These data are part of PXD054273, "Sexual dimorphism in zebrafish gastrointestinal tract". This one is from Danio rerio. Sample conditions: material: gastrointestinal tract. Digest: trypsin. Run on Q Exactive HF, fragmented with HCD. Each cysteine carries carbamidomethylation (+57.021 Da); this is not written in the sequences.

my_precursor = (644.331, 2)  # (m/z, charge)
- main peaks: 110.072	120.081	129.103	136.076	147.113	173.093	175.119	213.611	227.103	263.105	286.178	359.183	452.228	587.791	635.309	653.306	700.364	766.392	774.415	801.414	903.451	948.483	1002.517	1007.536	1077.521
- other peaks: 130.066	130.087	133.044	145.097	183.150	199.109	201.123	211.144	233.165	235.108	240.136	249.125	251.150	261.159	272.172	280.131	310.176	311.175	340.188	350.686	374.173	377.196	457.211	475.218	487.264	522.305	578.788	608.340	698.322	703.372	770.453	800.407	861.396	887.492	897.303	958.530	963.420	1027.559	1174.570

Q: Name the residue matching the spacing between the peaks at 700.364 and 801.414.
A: The gap comes to 101.050. The residue that fits is threonine (T), residue mass 101.048.

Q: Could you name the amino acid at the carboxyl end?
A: That is arginine (R).

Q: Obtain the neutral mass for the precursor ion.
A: The value is 1286.647 Da, the product of (m/z − 1.00728) and 2.

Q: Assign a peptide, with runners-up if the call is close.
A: LPEFTPEEVAR
Reliability: confident, 99%
Could also be: none in contention

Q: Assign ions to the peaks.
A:
y6+ 700.364
y8+ 948.483
y9+ 1077.521
y10++ 587.791
y7+ 801.414
immonium F 120.081
y1+ 175.119
y10+ 1174.570
b2+ 211.144
a2+ 183.150
internal-PEF 374.173
b3+ 340.188
internal-PEFT 475.218
y10-H2O++ 578.788
y6++ 350.686
b4+ 487.264